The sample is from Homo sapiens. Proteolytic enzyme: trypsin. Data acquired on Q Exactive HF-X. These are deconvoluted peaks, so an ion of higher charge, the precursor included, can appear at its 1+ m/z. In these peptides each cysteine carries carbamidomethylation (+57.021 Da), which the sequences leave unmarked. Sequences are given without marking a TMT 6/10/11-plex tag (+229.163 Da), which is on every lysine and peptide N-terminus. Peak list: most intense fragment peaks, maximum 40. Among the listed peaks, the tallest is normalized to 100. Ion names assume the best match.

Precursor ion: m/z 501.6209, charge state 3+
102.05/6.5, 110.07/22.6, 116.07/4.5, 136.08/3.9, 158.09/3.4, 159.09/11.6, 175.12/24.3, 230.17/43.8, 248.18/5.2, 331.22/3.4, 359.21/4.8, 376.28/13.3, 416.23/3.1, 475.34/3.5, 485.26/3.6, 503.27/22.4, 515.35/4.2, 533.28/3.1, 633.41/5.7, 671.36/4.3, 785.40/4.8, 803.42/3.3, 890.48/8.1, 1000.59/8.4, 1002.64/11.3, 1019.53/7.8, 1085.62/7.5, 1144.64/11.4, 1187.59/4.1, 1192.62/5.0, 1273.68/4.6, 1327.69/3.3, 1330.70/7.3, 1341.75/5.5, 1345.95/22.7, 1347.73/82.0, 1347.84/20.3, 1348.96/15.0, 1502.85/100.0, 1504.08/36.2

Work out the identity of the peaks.
175.12 -> y1+, 1000.59 -> y6+, 1144.64 -> y8+, 359.21 -> b1+, 416.23 -> b2+, 503.27 -> b3+, 671.36 -> b5+, 785.40 -> b6+, 158.09 -> y1-NH3+, 515.35 -> y2-NH3+, 485.26 -> b3-H2O+, 331.22 -> a1+, 1502.85 -> precursor+, 102.05 -> E immonium, 159.09 -> W immonium, 230.17 -> tag ion

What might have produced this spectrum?
EGSPANWKR
Chance of being right: 0.99
Other possibilities: none in contention